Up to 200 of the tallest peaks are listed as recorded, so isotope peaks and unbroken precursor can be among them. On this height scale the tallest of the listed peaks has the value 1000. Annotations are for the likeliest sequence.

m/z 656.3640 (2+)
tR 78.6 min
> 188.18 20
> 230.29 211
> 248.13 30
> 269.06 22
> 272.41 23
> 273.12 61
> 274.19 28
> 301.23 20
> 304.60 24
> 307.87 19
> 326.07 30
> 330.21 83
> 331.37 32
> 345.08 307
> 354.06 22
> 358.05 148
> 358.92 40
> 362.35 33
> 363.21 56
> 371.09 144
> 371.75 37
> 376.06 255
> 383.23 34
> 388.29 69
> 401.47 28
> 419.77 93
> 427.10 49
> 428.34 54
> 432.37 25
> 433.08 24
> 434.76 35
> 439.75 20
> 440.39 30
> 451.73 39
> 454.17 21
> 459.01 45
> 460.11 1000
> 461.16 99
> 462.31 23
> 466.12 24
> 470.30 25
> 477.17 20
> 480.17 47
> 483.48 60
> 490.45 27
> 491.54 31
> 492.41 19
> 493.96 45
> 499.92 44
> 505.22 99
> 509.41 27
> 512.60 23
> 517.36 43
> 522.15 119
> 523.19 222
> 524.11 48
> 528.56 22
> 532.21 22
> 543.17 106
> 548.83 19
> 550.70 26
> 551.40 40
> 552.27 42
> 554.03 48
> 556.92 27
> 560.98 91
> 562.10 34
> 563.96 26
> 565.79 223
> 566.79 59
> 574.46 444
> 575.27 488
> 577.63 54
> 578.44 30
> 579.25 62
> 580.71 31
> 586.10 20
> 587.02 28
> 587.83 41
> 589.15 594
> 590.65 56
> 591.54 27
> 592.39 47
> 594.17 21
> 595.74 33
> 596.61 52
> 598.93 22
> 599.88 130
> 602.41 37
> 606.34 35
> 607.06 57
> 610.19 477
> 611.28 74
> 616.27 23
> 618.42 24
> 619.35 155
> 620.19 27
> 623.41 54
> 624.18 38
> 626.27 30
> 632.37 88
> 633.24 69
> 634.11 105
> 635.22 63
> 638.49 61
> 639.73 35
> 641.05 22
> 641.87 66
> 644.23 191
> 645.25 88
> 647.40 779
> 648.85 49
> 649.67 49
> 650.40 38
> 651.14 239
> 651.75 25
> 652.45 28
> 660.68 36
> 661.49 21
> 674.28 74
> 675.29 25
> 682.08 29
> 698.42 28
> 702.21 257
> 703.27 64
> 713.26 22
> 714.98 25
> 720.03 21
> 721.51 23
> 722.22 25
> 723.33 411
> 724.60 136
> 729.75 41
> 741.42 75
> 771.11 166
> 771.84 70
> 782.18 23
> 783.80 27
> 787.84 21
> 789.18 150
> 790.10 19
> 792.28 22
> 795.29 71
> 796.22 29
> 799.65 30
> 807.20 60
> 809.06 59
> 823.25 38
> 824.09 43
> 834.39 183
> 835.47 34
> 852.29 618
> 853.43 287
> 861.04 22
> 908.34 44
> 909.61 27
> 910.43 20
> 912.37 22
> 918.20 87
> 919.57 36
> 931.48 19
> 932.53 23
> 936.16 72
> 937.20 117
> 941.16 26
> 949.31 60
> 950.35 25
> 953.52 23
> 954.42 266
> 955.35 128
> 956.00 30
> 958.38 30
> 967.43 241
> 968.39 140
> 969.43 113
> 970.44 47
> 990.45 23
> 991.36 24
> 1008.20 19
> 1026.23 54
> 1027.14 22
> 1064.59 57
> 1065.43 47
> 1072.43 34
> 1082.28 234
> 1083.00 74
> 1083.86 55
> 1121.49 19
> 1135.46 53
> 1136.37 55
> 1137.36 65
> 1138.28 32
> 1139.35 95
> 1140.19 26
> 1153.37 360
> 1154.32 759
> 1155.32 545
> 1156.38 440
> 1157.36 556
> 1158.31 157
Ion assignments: 376.06 y1 +K(+229.16), 523.19 y2 +F, 610.19 y3 +S, 723.33 y4 +L, 852.29 y5 +E, 967.43 y6 +D, 345.08 b1 +(+229.16)-D, 460.11 b2 +D, 589.15 b3 +E, 702.21 b4 +L, 789.18 b5 +S, 358.05 y1-H2O, 505.22 y2-H2O, 834.39 y5-H2O, 647.40 precursor-H2O 2+, 358.92 y1-H2O 13C, 461.16 b2 13C, 524.11 y2 13C, 611.28 y3 13C, 703.27 b4 13C, 790.10 b5 13C, 835.47 y5-H2O 13C, 853.43 y5 13C, 968.39 y6 13C
Rank 1: (+229.16)-DDELSFK(+229.16)
Est. probability: 90%
Alternatives: (+229.16)-DDEISFK(+229.16), probability 10%
The I/L forms fit the peaks equally well.
Modified residues: a TMT 6/10/11-plex tag on the N-terminus and a TMT 6/10/11-plex tag on K7 | Elemental formula: C53[13C]8H96N10[15N]2O19 | Precursor error: +0.8 ppm | Explained intensity: 35% | Cleavages seen: 6 of 6 | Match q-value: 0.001 | Measured neutral mass: 1310.713 Da

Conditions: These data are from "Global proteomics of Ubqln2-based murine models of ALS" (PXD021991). The study covers Homo sapiens and Mus musculus. Sample conditions: material: hippocampus; tmt channels: Ubqln2 knockout and wild type littermates mixed; method: TMT10-plex SPS-MS3, Orbitrap Fusion; fraction: 10. Enzyme: trypsin. Fragmentation by CID. Fragment m/z values are accurate only to about 0.5.